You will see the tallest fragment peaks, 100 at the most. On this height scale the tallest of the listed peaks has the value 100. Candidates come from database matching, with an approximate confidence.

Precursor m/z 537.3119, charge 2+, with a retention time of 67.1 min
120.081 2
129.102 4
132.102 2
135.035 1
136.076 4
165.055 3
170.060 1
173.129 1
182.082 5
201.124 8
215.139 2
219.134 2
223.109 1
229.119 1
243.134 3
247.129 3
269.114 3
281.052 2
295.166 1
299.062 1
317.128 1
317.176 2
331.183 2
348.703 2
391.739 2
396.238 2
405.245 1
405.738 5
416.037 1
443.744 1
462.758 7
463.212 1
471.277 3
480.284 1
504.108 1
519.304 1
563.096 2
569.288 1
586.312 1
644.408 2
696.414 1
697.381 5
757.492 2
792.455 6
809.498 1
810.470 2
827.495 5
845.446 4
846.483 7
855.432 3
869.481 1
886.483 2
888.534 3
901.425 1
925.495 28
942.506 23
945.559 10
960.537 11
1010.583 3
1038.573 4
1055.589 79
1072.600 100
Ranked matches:
  QGMLRKLDI, probability 99%
Modifications: none
Explained intensity: 22%
Bond coverage: 7 of 8
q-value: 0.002
Protein: Induced myeloid leukemia cell differentiation protein Mcl-1 (MCL1, Q07820)
Organism: Homo sapiens
Measured neutral mass: 1072.609 Da
Marked peaks:
132.10,y1
229.12,y2-H2O
247.13,y2
317.13,b3
348.70,b6-H2O^2
405.25,b7-H2O^2
405.74,b7-NH3^2
462.76,b8-H2O^2
471.28,y4-NH3
569.29,b5-NH3
586.31,b5
644.41,y5
697.38,b6-NH3
757.49,y6
810.47,b7-NH3
827.50,b7
888.53,y7
925.50,b8-NH3
945.56,y8

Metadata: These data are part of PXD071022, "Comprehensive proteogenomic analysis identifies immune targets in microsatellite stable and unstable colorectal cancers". Origin (species): Homo sapiens. The sample: material: primary tumor tissue (colon); clinical group: colorectal adenocarcinoma; extract: HLA class I peptides (W6/32 immunoprecipitation). The analysis was done without digesting the sample with a protease. MS used: Orbitrap Ascend.